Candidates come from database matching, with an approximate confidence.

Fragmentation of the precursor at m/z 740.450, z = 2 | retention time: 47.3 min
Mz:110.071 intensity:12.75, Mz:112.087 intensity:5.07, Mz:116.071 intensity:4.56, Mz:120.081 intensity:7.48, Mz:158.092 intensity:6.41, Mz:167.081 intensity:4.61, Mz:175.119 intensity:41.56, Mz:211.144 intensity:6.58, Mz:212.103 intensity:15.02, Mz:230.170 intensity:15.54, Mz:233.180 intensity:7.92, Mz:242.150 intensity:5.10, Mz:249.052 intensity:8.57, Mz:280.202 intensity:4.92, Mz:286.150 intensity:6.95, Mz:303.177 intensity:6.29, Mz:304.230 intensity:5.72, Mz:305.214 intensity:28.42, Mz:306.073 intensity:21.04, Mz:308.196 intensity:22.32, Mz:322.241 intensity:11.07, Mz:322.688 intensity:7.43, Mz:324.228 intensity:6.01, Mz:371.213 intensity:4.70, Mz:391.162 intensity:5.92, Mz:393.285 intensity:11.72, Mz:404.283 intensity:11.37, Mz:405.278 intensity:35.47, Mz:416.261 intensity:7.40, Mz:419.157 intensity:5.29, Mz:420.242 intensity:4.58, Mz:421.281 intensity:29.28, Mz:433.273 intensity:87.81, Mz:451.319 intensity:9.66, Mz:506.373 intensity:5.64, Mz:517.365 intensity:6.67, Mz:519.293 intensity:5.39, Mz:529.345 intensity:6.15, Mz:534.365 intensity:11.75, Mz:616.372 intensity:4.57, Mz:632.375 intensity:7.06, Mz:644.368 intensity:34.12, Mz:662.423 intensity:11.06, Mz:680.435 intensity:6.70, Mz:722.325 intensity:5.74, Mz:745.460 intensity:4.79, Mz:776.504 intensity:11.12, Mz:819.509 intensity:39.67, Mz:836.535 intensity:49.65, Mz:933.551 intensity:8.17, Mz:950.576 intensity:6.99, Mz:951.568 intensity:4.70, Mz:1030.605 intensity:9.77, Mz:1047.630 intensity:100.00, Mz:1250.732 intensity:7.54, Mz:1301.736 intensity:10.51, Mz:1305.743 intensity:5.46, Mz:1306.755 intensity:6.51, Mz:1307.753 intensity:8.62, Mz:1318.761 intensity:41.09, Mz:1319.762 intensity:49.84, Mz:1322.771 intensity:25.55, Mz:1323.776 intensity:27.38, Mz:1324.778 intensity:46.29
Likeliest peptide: (+304.21)-QPNPPLILQR
Confidence: 0.99
Modifications: a TMTpro tag on the N-terminus; Elemental formula: C61[13C]7H115N17[15N]2O17; Matched intensity: 58%; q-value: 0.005; Protein match: E3 ubiquitin-protein ligase HUWE1 (HUWE1, Q7Z6Z7); Position in protein: 2570-2579; Organism: Homo sapiens; Observed mass: 1478.885 Da; Stretches of unproven order: P4-L6
Annotated peaks: 112.087 -> Imm-R-NH3 | 158.092 -> y1-NH3 | 175.119 -> y1 | 211.144 -> int PL | 212.103 -> int PN | 242.150 -> int LQ | 286.150 -> y2-NH3 | 303.177 -> y2 | 305.214 -> cleaved tag | 308.196 -> int PPL | 324.228 -> int PLI | 405.278 -> a1 | 416.261 -> y3 | 421.281 -> int PPLI | 433.273 -> b1 | 519.293 -> int PNPPL | 529.345 -> y4 | 534.365 -> int PPLIL | 616.372 -> a3 | 632.375 -> int PNPPLI | 644.368 -> b3 | 662.423 -> int PPLILQ | 819.509 -> y7-NH3 | 836.535 -> y7 | 933.551 -> b6-H2O | 950.576 -> y8 | 1030.605 -> y9-NH3 | 1047.630 -> y9

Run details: Taxon: Homo sapiens. Experimental condition: strain: PC3; fraction: 12. The proteins were cleaved with trypsin. Spectra were recorded on Q Exactive using HCD fragmentation.